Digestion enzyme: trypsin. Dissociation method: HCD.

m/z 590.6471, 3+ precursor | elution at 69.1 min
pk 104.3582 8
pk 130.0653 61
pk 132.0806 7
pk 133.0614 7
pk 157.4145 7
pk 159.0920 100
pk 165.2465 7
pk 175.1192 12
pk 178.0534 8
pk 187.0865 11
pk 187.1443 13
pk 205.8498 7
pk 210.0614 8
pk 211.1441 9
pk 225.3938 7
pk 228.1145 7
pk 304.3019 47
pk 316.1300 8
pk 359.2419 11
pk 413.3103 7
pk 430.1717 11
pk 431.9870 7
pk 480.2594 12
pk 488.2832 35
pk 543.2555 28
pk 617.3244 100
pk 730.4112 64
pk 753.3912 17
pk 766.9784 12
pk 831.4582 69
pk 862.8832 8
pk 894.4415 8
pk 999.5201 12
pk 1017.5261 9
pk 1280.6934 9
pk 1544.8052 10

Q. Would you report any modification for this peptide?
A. No.

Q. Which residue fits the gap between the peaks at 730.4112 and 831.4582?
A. Between the peaks lies a gap of 101.0470, matching threonine (T), for which the residue mass is 101.0477.

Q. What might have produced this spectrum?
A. WENLPLWTLEEALR
Probability: 99%

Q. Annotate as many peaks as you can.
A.
y1: 175.1192
y3: 359.2419
y4: 488.2832
y5: 617.3244
y6: 730.4112
y7: 831.4582
y8: 1017.5261
b2: 316.1300
b3: 430.1717
b4: 543.2555
b6: 753.3912
y8-H2O: 999.5201
internal-LP: 211.1441
imm W: 159.0920

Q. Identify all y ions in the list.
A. y1, y3, y4, y5, y6, y7 and y8.

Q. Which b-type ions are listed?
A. b2, b3, b4 and b6.

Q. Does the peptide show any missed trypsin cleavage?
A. The peptide contains none.